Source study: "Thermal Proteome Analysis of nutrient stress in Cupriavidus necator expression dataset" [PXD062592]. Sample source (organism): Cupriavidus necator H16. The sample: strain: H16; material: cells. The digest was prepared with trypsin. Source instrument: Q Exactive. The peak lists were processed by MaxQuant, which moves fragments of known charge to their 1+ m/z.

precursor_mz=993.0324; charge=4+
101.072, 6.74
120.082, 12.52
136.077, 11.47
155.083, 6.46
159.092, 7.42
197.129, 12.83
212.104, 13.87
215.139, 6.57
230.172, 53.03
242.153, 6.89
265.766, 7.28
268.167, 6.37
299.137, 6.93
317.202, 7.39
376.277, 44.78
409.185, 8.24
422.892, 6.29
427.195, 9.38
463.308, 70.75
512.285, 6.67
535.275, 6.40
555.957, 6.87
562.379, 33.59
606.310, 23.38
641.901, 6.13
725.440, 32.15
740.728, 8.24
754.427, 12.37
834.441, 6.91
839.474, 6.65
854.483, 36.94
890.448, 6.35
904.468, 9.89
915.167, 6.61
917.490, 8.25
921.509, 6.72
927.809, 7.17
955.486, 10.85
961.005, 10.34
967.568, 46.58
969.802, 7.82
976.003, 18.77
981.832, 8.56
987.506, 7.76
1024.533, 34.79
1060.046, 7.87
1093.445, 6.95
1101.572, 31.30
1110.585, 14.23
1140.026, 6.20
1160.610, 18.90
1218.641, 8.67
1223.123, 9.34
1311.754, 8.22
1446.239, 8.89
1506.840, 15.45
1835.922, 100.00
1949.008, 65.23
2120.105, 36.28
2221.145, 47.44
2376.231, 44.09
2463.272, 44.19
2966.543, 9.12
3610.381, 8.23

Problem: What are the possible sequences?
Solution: (tmt)-SSMAPTLVFDRESGQLVATVGSPGGSQIIEYVSK(tmt) - almost certain, 99%

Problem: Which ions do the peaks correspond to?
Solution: y1+ 376.277, y2+ 463.308, y3+ 562.379, y4+ 725.440, y5+ 854.483, y6+ 967.568, y12+ 1506.840, b1+ 317.202, b3+ 535.275, b4+ 606.310, b7+ 917.490, b15+ 1835.922, b16+ 1949.008, b17++ 1024.533, b18++ 1060.046, b19++ 1110.585, b21+ 2376.231, b22+ 2463.272, b19-H2O++ 1101.572, b22-H2O++ 1223.123, int PG 155.083, int TL-H2O 197.129, int PGG 212.104, int TL 215.139, int GSPG 299.137, int PGGSQ 427.195, imm(Q) 101.072, imm(F) 120.082, imm(Y) 136.077, cleaved tag 230.172

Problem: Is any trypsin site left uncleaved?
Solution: 1; cleavage was missed after R11.